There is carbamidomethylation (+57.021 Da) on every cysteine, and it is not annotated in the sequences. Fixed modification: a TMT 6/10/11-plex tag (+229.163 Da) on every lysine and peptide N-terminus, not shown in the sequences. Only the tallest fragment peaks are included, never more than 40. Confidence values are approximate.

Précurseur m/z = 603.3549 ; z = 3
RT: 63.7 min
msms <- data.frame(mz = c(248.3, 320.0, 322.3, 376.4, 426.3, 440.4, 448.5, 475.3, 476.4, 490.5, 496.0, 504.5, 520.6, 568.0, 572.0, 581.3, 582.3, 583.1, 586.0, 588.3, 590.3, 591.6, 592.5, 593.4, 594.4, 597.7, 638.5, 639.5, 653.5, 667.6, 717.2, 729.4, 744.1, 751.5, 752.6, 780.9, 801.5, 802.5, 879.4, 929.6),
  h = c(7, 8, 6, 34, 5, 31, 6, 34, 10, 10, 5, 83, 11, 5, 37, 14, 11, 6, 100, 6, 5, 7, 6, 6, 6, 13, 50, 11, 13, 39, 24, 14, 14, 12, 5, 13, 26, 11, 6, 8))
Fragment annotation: [(320.0, "b4^2 or y3^2"), (376.4, "y1 or b5^2"), (426.3, "b2-H2O"), (440.4, "b6^2"), (475.3, "y2"), (476.4, "y2 13C"), (504.5, "b7^2"), (581.3, "b3"), (586.0, "y7^2 or b8^2"), (597.7, "precursor-H2O^3"), (638.5, "y3"), (639.5, "y3 13C"), (667.6, "b9^2"), (717.2, "b10^2"), (751.5, "b5"), (752.6, "b5 13C"), (801.5, "y4"), (802.5, "y4 13C"), (879.4, "b6"), (929.6, "y5")]
Ranked matches:
- TLHGLQQYYVK, probability 0.99
PTMs: only the fixed ones | Molecular formula: C79[13C]8H136N18[15N]2O21 | Backbone bonds with an ion: 7 of 10 | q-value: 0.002 | Neutral mass: 1807.043 Da | Order not fixed by the main ion series: T1-H3, G4-L5

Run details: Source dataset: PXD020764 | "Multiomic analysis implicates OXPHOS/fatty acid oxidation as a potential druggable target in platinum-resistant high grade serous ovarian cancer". The sample was taken from Homo sapiens. Experimental condition: material: cells; health: high grade serous ovarian cancer; extract: acetyl-lysine peptide enrichment (acetylome); multiplexed conditions: cell line pairs (platinum-sensitive and resistant), carboplatin 8 h, 24 h or vehicle, plus bridge channel. Proteolysis: trypsin. Acquisition details: instrument Orbitrap Fusion, fragmentation CID. MS2 resolution: low (0.5 m/z tolerance).